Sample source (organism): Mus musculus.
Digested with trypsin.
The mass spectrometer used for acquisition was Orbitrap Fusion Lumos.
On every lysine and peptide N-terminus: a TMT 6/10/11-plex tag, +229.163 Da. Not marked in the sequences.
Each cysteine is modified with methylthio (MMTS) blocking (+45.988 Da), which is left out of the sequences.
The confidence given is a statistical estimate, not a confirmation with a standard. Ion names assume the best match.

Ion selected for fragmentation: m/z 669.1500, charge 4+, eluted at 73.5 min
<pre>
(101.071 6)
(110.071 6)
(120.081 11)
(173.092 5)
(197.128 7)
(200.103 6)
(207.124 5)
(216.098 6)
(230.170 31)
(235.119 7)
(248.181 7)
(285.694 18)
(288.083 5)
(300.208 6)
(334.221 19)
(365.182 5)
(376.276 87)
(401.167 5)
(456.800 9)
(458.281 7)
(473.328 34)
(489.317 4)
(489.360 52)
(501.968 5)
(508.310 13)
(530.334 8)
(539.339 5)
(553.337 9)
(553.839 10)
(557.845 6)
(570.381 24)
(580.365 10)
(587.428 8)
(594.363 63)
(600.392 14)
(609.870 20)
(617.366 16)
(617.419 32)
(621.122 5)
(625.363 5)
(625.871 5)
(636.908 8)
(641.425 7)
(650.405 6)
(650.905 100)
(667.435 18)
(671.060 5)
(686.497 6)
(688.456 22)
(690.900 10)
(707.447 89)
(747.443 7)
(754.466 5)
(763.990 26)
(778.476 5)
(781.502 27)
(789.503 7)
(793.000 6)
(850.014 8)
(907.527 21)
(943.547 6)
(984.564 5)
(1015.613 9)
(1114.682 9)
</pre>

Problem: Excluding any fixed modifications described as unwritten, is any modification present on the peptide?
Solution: None.

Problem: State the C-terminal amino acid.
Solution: K (lysine).

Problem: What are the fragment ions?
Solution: 101.071 Imm-Q | 120.081 Imm-F | 173.092 int. AT | 197.128 int. VP | 200.103 int. AQ | 230.170 tag ion | 288.083 int. GDD | 376.276 y1+ | 401.167 int. IGDD | 456.800 b4++ | 489.360 y2+ | 530.334 b5++ | 587.428 b1+ | 594.363 b6++ | 600.392 y3-NH3+ | 617.419 y3+ | 650.905 b7++ | 686.497 b2+ | 688.456 y4+ | 707.447 b8++ | 763.990 b9++ | 789.503 y5+ | 850.014 b11++ | 907.527 b12++ | 984.564 b14-H2O++

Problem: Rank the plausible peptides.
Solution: KVPEFQLLIGDDATAQLK
Est. probability: 99%

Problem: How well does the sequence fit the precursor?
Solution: Error -0.5 ppm vs. calculated m/z 669.1503.

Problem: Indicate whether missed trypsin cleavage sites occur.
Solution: The missed-cleavage count is 1, with no cut after K1.

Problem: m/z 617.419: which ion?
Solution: Assignment for m/z 617.419: y3+, i.e. the last 3 residues (QLK), charge 1+.

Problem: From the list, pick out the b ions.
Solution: b1, b2, b4, b5, b6, b7, b8, b9, b11 and b12.